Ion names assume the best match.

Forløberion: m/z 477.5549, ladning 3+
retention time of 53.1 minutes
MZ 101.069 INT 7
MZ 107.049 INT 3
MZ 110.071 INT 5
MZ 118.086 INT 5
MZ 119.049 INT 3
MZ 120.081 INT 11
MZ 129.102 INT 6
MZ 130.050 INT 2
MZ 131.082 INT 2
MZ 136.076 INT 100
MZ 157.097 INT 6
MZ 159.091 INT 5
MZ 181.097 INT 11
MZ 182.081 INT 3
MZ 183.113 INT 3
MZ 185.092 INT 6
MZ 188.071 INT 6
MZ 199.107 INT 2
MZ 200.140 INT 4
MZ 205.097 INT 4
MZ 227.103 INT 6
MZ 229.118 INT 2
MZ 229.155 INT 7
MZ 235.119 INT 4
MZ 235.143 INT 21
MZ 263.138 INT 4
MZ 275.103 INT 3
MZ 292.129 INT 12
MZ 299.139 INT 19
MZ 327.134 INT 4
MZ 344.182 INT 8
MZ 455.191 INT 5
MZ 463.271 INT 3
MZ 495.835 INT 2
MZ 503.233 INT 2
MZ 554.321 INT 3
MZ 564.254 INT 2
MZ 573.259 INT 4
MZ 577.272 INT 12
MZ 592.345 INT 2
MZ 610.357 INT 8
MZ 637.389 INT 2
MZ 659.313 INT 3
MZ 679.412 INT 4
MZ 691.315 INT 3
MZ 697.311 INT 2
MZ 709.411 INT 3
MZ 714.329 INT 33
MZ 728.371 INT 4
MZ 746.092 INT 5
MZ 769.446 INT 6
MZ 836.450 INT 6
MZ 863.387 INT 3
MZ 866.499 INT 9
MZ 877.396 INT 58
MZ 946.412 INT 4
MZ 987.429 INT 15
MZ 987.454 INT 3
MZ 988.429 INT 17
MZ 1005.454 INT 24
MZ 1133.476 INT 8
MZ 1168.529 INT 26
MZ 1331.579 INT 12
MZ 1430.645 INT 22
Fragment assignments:
110.071 → imm. H
136.076 → imm. Y
159.091 → imm. W
205.097 → y1
235.143 → a2
263.138 → b2
292.129 → internal YQ
299.139 → internal YY-CO
327.134 → internal YY
455.191 → internal YYQ
503.233 → y7^2
577.272 → y4
697.311 → y5-NH3
714.329 → y5
877.396 → y6
987.454 → y7-H2O
988.429 → y7-NH3
1005.454 → y7
1168.529 → y8
1331.579 → y9
1430.645 → prec
Proposed peptides:
#1 VYYQYHRDTW | 99%
Modifications: none; Chemical formula: C68H87N17O18; Theoretical neutral mass: 1429.6415 Da; Precursor mass error: +1.0 ppm; Matched intensity: 65%; Cleavages seen: 7 of 9; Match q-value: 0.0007; Protein match: Cartilage-associated protein (CRTAP, O75718); Residues: 336-345; Species: Homo sapiens; Observed mass: 1429.643 Da; Residues the ladder does not order: R7-T9

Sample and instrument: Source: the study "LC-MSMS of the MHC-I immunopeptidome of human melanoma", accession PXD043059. Biological source: Homo sapiens. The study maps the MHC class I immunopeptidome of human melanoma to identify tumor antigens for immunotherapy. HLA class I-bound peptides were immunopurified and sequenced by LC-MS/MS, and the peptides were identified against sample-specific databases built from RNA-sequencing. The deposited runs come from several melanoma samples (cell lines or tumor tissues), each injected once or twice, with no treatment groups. Recorded for this sample: extract: MHC class I immunoprecipitated peptides. Data were acquired on peptides that had not been treated with a protease. Measured on orbitrap.